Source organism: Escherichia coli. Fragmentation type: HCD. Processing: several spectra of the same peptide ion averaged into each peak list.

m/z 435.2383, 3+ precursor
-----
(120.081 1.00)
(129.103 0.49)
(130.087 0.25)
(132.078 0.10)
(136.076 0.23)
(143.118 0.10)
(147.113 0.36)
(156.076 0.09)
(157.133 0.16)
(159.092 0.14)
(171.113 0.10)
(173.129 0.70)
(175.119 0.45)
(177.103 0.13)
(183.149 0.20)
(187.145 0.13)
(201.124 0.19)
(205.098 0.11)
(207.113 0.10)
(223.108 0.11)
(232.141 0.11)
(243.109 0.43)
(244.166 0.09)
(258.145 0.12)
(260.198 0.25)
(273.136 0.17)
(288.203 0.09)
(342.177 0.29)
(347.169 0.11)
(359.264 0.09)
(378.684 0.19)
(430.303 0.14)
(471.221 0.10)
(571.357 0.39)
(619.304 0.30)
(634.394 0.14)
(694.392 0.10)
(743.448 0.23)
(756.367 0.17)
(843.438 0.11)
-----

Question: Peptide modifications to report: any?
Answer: None.

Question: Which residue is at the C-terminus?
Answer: That is lysine (K).

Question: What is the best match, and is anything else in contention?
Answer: NQVEQAGFAVLK
How sure: confident

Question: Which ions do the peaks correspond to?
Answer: 147.11 y1 | 260.20 y2 | 359.26 y3 | 430.30 y4 | 634.39 y6 | 243.11 b2 | 342.18 b3 | 471.22 b4 | 129.10 y1-18 | 130.09 y1-17 | 347.17 internal AGFA | 120.08 immonium F

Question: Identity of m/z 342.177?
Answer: m/z 342.177 is b3: the first 3 residues (NQV), charge 1+.

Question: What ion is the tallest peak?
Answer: The peak at m/z 120.081 comes from immonium F, that is, the immonium ion of phenylalanine.

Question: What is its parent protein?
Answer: N-acetylmuramoyl-L-alanine amidase AmiC (amiC, P63883), residues 352 to 363.